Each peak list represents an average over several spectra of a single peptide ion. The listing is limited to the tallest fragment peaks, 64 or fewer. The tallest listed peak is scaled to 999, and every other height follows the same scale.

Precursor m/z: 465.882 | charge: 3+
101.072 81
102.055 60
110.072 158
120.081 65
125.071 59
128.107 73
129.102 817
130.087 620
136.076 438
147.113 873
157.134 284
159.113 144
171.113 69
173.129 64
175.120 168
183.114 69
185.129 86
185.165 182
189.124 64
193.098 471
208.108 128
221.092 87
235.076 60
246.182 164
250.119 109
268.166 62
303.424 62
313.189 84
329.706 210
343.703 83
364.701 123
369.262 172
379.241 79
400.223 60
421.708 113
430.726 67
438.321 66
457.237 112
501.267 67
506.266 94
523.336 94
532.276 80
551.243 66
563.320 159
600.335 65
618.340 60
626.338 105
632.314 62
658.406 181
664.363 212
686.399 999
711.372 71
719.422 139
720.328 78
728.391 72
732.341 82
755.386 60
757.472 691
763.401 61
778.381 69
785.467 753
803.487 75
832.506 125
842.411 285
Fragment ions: y1 175.120, y5 626.338, y6 755.386, y7 842.411, y7++ 421.708, b2 221.092, a2 193.098, Imm-E 102.055, Imm-H 110.072, Imm-Y 136.076
Sequences that fit: {"GYM(ox)SVSESNHLR": "strong"}
Chemical formula: C57H90N18O21S | Calculated monoisotopic mass: 1394.6249 Da | Intensity explained: 17% | Bonds covered: 5 of 11 | Taxon: Escherichia coli | Residues whose order the peaks leave open: G1-Y2, M3-V5, S8-L11

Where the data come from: The specimen is from Escherichia coli. For these spectra the fragmentation method was HCD.